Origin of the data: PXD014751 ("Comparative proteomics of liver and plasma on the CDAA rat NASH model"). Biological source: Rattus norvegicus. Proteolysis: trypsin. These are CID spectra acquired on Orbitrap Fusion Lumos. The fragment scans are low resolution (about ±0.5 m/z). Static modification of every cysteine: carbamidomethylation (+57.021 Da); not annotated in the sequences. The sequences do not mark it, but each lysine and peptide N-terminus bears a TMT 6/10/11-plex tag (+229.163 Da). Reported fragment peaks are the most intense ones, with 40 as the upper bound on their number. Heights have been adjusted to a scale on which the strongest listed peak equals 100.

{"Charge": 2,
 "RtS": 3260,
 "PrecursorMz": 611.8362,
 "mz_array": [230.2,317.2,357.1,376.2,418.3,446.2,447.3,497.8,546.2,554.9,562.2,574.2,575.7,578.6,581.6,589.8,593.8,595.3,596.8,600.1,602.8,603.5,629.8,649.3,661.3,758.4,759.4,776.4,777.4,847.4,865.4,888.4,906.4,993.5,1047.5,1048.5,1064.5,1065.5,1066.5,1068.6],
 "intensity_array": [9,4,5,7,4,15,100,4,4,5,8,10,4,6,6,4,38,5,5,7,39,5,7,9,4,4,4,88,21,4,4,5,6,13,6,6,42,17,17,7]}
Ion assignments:
376.2	y_1
447.3	y_2
562.2	y_3
649.3	y_4
777.4	y_5
906.4	y_6
317.2	b_1
446.2	b_2
574.2	b_3
661.3	b_4
776.4	b_5
847.4	b_6
888.4	y_6-H2O
758.4	b_5-H2O
418.3	a_2
546.2	a_3
602.8	parent-H2O++
Ranked matches:
  SEQSDAK 0.99
Modified residues: only the fixed ones
Explained intensity: 59%
Specificity: one end was not made by the enzyme